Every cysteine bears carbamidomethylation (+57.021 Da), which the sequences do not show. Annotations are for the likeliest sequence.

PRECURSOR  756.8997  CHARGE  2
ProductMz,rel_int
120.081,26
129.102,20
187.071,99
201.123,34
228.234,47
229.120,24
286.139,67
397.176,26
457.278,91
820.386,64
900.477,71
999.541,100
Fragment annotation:
129.102: y1-H2O
187.071: internal GE
201.123: a2
229.120: b2
286.139: b3
397.176: b4-H2O
457.278: y5
900.477: y9
999.541: y10
Top candidate: EVGEVVEVNTPGGVK
Certainty: 0.90
Modified residues: none
Monoisotopic mass: 1511.7831 Da
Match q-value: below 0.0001
Organism: Caulobacter vibrioides
Observed mass: 1511.785 Da

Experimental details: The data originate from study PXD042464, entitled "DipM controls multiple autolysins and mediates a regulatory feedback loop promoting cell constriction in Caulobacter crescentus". Organism: Caulobacter vibrioides. The sample: strain: NA1000 derivative; material: cells; extract: anti-FLAG co-immunoprecipitation after formaldehyde crosslinking. Cleaved with trypsin. Measured on Q Exactive Plus (HCD).